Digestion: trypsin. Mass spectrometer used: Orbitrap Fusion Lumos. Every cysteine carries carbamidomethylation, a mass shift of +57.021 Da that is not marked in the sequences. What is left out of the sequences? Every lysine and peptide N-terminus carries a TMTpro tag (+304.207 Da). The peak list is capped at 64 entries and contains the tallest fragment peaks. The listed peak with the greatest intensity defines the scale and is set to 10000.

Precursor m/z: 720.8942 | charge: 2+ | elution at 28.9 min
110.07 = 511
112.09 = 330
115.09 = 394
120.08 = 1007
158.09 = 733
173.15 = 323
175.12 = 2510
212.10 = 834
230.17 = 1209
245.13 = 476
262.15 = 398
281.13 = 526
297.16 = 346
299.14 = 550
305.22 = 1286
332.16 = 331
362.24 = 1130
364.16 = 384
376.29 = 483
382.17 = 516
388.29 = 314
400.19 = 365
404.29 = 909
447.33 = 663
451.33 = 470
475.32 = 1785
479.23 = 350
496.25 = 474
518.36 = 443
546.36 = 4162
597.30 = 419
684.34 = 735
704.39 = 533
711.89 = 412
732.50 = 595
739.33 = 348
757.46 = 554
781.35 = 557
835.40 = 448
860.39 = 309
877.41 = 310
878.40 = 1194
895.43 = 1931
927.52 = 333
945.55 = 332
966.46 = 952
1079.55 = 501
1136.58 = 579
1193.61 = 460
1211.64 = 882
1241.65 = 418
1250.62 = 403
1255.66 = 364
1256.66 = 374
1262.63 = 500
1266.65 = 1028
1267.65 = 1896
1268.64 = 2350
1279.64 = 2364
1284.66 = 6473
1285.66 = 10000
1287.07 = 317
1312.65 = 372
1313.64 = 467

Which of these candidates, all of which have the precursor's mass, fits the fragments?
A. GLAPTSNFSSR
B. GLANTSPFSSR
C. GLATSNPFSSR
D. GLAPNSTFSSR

Option D. b and y ion matches: 11 for A, 12 for B, 12 for C and 14 for D.

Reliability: 99%
Marked peaks: y_1 175.12; y_2 262.15; y_4 496.25; y_5 597.30; y_6 684.34; y_8 895.43; y_9 966.46; y_10 1079.55; b_1 362.24; b_2 475.32; b_3 546.36; b_5 757.46; b_7 945.55; b_10 1266.65; y_1-NH3 158.09; y_2-NH3 245.13; y_3-NH3 332.16; y_4-NH3 479.23; y_7-NH3 781.35; y_8-H2O 877.41; y_8-NH3 878.40; b_7-H2O 927.52; a_2 447.33; a_3 518.36; prec-H2O++ 711.89; PNS-H2O internal 281.13; PNS internal 299.14; PNST internal 400.19; Imm-R-NH3 112.09; Imm-F 120.08; whole tag 305.22